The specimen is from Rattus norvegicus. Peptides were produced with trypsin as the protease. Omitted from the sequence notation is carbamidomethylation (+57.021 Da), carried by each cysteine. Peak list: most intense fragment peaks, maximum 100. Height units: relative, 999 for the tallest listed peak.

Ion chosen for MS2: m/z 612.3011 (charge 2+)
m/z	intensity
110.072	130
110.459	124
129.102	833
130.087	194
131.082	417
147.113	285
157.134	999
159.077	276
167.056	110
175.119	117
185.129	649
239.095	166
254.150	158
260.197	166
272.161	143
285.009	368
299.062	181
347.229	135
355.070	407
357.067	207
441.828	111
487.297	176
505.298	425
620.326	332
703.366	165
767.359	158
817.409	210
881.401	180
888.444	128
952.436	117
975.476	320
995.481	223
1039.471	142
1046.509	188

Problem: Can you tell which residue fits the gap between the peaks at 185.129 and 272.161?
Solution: A residue mass of 87.032, that of serine (S), matches the observed gap of 87.032.

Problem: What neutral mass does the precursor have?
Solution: M = (m/z − 1.00728) × 2 = 1222.588 Da.

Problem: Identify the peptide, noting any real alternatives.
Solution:
1) IASANM(+15.99)DGTSLK, 99%

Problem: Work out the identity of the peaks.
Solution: 129.102 (y1-H2O), 130.087 (y1-NH3), 131.082 (internal AS-CO), 147.113 (y1), 157.134 (a2), 159.077 (internal AS), 185.129 (b2), 254.150 (b3-H2O), 260.197 (y2), 272.161 (b3), 347.229 (y3), 505.298 (y5), 620.326 (y6), 703.366 (y7-CH4SO), 767.359 (y7), 817.409 (y8-CH4SO), 881.401 (y8), 888.444 (y9-CH4SO), 952.436 (y9), 975.476 (y10-CH4SO), 1039.471 (y10), 1046.509 (y11-CH4SO)

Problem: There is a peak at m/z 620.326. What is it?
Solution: The m/z 620.326 peak is y6, meaning the last 6 residues (DGTSLK), charge 1+.

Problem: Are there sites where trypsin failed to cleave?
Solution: None present.

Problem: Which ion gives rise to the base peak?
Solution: The ion at m/z 157.134 is a2, corresponding to the first 2 residues (IA), charge 1+, minus CO.